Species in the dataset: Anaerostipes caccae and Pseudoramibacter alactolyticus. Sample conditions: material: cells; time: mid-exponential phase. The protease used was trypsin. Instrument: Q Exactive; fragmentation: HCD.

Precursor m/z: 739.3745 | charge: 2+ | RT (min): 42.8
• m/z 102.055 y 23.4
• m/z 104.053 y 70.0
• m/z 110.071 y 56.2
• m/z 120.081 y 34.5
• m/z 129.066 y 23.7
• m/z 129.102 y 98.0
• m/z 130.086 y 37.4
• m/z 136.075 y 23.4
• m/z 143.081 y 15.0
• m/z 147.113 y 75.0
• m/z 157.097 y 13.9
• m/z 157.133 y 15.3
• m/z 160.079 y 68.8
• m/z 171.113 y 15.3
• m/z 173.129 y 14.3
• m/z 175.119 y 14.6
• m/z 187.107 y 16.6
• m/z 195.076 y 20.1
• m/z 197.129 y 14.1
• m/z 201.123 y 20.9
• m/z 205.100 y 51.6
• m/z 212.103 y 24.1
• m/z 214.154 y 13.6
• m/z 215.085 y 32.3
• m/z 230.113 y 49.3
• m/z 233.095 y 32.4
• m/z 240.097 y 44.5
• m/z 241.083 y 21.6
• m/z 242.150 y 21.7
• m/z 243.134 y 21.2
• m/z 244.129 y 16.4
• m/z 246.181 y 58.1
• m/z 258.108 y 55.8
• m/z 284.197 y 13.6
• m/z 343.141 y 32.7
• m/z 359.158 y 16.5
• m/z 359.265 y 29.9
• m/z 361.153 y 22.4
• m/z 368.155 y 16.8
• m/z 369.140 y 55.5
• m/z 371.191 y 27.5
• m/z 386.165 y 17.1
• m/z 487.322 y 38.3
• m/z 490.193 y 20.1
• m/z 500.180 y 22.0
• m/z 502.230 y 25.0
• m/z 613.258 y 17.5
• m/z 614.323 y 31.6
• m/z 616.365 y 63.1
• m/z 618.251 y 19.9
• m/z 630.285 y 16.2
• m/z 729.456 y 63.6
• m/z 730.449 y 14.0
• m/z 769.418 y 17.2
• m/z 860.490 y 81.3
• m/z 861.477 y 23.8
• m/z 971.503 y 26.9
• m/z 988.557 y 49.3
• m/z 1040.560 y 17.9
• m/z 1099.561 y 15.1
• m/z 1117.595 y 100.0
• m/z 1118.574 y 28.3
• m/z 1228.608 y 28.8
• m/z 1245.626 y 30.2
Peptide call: MTQEQMLEQIVK 99%
Modified residues: none
Chemical formula: C62H108N16O21S2
Calculated monoisotopic mass: 1476.7316 Da
Backbone bonds with an ion: 10 of 11
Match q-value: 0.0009
Measured neutral mass: 1476.734 Da
Ions assigned:
1117.595	y9
129.102	y1-H2O
860.490	y7
147.113	y1
104.053	immonium M
729.456	y6
616.365	y5
246.181	y2
258.108	internal QE
205.100	a2
988.557	y8
230.113	internal TQ
240.097	internal QE-H2O
487.322	y4
130.086	y1-NH3
343.141	b3-H2O
233.095	b2
215.085	b2-H2O
614.323	y10-H2O++
359.265	y3
371.191	internal LEQ
502.230	internal EQML
212.103	internal TQ-H2O
102.055	immonium E
361.153	b3
242.150	internal QI
243.134	internal LE
490.193	b4
618.251	b5
386.165	internal QEQ
368.155	internal QEQ-H2O
359.158	internal TQE
214.154	internal QI-CO